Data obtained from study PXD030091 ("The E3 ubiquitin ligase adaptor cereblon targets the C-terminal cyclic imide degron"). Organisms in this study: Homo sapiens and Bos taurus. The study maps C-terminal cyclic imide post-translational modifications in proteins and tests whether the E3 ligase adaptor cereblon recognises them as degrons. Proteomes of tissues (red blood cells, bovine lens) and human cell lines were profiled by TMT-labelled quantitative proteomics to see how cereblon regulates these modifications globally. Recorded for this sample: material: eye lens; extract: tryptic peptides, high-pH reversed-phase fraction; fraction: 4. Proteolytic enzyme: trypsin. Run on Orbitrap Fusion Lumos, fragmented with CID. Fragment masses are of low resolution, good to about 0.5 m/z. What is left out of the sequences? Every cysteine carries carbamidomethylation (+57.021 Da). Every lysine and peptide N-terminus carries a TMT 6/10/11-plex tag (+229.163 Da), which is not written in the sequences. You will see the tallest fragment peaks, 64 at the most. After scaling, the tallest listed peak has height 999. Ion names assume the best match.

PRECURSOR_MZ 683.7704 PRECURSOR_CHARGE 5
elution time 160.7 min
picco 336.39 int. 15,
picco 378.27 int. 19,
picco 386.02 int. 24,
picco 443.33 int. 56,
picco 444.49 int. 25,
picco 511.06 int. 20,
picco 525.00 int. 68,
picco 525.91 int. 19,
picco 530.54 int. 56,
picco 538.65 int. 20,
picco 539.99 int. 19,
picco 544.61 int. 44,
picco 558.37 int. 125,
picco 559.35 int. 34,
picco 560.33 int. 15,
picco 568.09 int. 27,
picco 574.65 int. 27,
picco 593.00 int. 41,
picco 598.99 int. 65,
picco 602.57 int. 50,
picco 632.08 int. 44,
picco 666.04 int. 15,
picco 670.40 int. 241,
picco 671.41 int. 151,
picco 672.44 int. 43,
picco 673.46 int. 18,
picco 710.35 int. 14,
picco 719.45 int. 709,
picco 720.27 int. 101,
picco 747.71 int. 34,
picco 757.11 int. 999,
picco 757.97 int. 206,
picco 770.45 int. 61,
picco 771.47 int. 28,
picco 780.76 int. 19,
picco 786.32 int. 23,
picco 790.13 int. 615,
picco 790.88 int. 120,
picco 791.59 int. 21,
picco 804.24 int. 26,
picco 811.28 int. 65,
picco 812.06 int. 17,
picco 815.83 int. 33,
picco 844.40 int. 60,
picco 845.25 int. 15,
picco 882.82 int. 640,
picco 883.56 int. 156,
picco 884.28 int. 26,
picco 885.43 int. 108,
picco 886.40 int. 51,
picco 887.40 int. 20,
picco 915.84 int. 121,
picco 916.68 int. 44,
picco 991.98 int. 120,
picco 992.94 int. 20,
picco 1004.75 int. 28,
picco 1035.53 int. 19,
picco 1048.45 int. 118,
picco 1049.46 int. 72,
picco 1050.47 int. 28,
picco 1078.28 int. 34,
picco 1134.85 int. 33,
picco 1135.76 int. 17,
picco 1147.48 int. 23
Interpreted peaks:
* 558.37 = y4
* 770.45 = y6
* 885.43 = y7
* 1048.45 = y8
* 1147.48 = y9
* 530.54 = b7++
* 670.40 = b13+++
* 1078.28 = b14++
* 719.45 = b14+++
* 1134.85 = b15++
* 757.11 = b15+++
* 790.13 = b16+++
* 882.82 = b18+++
* 915.84 = b19+++
* 991.98 = b21+++ or y16-NH3++
* 559.35 = y4 M+1
* 771.47 = y6 M+1
* 886.40 = y7 M+1
* 1049.46 = y8 M+1
Top hit: RPWFAGDKLTYVDFLVYDVLDMHR
ID confidence: probable
Also possible: none in contention
Modified residues: only the fixed ones
Share of listed intensity explained: 68%
Bonds covered: 9 of 23
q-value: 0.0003
Observed mass: 3413.816 Da